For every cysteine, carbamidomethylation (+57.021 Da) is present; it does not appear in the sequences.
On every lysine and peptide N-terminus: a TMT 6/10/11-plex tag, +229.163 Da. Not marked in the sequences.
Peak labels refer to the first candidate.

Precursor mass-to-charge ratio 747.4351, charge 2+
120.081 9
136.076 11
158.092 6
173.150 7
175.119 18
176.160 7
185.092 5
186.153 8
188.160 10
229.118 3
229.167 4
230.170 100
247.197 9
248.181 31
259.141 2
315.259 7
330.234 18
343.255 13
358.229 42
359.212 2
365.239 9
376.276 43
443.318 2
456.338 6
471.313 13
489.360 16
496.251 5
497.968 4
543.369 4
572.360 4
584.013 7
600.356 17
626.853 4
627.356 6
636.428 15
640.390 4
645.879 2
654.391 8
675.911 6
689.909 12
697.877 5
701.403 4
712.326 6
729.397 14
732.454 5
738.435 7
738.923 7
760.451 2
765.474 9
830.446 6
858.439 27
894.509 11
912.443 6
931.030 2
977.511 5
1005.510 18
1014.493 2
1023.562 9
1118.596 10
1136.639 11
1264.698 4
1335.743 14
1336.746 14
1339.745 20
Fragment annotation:
- 376.276: y1
- 489.360: y2
- 636.428: y3
- 765.474: y4
- 894.509: y5
- 1023.562: y6
- 1136.639: y7
- 358.229: b1
- 471.313: b2
- 600.356: b3
- 729.397: b4
- 858.439: b5
- 1005.510: b6
- 1118.596: b7
- 330.234: a1
- 443.318: a2
- 572.360: a3
- 701.403: a4
- 830.446: a5
- 977.511: a6
- 738.435: parent-18^2
- 738.923: parent-17^2
- 120.081: imm F
- 230.170: intact tag
Top hit: QLEEEFLK 99%
Modifications: only the fixed ones; Chemical formula: C63[13C]8H114N12[15N]2O20; Monoisotopic mass: 1492.8543 Da; Precursor error: +0.9 ppm; Matched intensity: 58%; Source protein: Tyrosine-protein phosphatase non-receptor type 7 (PTPN7, P35236); Residues: 96-103; Order not fixed by the main ion series: none

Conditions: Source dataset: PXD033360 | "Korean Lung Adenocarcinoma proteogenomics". The sample originates from Homo sapiens. Sample details: material: lung tissue; clinical group: never-smoker lung adenocarcinoma without EGFR or ALK alteration; extract: tryptic peptides, high-pH reversed-phase fraction, global proteome; fraction: 4. Proteins were digested with trypsin. Acquired on Q Exactive with HCD.